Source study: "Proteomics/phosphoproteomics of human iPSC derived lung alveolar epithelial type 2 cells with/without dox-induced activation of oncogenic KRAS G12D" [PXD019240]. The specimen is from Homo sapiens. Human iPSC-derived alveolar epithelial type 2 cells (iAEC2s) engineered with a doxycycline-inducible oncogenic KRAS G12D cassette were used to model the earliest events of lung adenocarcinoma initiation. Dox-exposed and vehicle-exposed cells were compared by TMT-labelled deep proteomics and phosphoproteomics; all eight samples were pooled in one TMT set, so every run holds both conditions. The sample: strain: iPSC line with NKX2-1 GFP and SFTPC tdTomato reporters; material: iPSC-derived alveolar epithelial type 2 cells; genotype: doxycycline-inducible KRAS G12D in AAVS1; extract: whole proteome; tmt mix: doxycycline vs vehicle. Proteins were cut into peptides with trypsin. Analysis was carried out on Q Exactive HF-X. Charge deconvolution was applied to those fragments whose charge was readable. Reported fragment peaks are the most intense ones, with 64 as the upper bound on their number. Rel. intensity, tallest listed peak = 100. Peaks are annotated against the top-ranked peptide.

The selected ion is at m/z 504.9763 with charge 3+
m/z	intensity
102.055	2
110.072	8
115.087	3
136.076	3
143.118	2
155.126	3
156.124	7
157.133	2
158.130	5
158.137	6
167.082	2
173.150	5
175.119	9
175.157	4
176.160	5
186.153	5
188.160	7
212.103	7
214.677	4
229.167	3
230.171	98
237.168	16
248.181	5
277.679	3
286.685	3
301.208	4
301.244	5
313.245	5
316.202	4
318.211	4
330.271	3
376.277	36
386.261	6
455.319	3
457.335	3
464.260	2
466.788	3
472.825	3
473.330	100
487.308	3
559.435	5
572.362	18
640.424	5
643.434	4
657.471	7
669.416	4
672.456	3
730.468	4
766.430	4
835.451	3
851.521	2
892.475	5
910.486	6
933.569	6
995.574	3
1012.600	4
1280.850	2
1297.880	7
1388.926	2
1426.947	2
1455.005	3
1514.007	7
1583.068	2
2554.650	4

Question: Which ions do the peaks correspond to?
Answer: 473.330 y2; 230.171 cleaved tag; 376.277 y1; 572.362 b3; 237.168 y2(2+); 910.486 b7-NH3; 669.416 b4; 766.430 b5-NH3; 643.434 y4; 730.468 y5; 455.319 y2-H2O; 457.335 b2; 277.679 b3-H2O(2+); 286.685 b3(2+); 464.260 b7(2+)

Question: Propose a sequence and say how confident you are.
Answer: {"VK[TMT6plex]DPNSGLPK[TMT6plex]": 0.99}

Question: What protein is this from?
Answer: Drebrin-like protein (DBNL, Q9UJU6), residues 69 to 78.